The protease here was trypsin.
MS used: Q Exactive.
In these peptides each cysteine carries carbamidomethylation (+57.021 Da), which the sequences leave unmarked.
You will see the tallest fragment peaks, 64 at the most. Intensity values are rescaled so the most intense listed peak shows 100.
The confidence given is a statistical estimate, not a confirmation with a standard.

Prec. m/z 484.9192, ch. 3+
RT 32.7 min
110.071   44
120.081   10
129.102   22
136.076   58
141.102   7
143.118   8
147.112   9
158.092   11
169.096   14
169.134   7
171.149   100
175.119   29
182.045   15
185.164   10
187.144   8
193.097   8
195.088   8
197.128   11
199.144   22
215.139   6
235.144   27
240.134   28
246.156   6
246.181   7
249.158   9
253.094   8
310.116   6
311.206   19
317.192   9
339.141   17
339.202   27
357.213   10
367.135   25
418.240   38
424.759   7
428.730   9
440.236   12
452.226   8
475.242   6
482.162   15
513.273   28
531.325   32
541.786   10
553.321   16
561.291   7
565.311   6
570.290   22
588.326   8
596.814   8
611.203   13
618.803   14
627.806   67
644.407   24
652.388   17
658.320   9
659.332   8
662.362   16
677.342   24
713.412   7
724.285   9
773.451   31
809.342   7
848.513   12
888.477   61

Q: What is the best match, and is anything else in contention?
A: VVDGGHDELLTAAR
Estimated probability: 0.99
Also possible: none found

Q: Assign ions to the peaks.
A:
mz,ion
110.071,immonium H
158.092,y1-NH3
171.149,a2
175.119,y1
187.144,int. LT-CO
195.088,int. GH
197.128,int. LT-H2O
199.144,b2
215.139,int. LT
246.156,y2
253.094,int. HD
310.116,int. GHD
317.192,y3
357.213,int. LTAA
367.135,int. DGGH
418.240,y4
513.273,y9 2+
531.325,y5
541.786,y10 2+
561.291,y11-H2O 2+
570.290,y11 2+
618.803,y12-H2O 2+
627.806,y12 2+
644.407,y6
677.342,y13 2+
773.451,y7
809.342,b8
888.477,y8

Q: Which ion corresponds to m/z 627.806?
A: What appears at m/z 627.806 is y12 2+, namely the last 12 residues (DGGHDELLTAAR), charge 2+.

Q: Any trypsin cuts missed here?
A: It has none.

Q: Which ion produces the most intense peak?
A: Assignment for m/z 171.149: a2, i.e. the first 2 residues (VV), charge 1+, minus CO.

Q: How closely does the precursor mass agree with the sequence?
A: The calculated value is m/z 484.9196, and the resulting error is -0.7 ppm.